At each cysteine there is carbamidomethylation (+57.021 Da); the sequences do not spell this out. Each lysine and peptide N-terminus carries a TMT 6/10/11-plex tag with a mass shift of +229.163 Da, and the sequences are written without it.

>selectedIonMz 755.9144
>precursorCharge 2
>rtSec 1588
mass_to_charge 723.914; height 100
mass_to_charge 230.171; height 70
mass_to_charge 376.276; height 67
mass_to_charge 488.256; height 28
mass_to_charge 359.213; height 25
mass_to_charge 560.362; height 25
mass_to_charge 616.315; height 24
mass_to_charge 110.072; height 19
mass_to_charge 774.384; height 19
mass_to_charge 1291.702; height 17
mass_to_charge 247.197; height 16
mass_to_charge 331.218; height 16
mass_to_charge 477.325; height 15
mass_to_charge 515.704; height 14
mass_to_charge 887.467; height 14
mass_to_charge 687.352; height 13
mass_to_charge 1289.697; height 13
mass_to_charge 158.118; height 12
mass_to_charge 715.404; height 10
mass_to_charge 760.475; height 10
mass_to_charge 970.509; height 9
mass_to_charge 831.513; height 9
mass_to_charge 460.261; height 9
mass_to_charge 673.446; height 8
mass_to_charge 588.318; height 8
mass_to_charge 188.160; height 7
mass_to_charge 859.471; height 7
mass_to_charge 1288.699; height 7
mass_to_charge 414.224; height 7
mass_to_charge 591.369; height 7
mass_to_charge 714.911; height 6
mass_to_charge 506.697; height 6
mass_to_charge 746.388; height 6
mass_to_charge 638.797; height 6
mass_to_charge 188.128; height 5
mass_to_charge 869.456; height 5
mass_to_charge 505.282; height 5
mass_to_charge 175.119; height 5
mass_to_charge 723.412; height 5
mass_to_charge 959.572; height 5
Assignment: EEQASLM[Oxidation]TK, 99%
Calculated mass: 1509.8114 Da
Backbone bonds with an ion: 8 of 8
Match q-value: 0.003
Source protein: Obscurin (Obscn, A2AAJ9)
Observed mass: 1509.814 Da
Annotation: y(1) = 376.276, y(2) = 477.325, b(1) = 359.213, b(2) = 488.256, b(3) = 616.315, b(4) = 687.352, b(5) = 774.384, b(6) = 887.467, y(3)-CH4SO = 560.362, y(4)-CH4SO = 673.446, y(5)-CH4SO = 760.475, y(6)-CH4SO = 831.513, y(7)-CH4SO = 959.572, b(6)-H2O = 869.456, b(7)-CH4SO = 970.509, a(1) = 331.218, a(2) = 460.261, a(3) = 588.318, a(5) = 746.388, a(6) = 859.471, precursor-CH4SO++ = 723.914, whole tag = 230.171

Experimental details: Organism: Mus musculus. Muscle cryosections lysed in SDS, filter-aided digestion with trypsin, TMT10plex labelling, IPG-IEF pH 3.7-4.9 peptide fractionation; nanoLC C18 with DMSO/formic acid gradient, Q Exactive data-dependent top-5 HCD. Digestion of the proteins employed trypsin. Tandem mass spectra were obtained on Q Exactive by means of HCD fragmentation.